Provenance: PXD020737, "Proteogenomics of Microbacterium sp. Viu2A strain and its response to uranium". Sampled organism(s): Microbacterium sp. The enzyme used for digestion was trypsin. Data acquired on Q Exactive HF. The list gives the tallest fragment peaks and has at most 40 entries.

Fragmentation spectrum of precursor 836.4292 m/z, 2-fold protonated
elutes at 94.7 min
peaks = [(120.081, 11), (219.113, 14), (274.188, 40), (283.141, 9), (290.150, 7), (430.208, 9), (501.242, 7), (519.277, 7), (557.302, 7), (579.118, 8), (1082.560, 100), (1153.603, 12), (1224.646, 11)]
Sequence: FAASAAAPWLEAPDVR
Match confidence: 90%
Competing matches: none in contention
Calculated monoisotopic mass: 1670.8417 Da
Share of listed intensity explained: 90%
Residues the ladder does not order: F1-A2, S4-A5, P8-E11, A12-D14, V15-R16
Annotation: 1082.56 = y(9), 274.19 = y(2), 219.11 = b(2), 1153.60 = y(10), 1224.65 = y(11), 120.08 = imm. F, 430.21 = b(5)-H2O, 290.15 = b(3), 557.30 = y(5), 501.24 = b(6)-H2O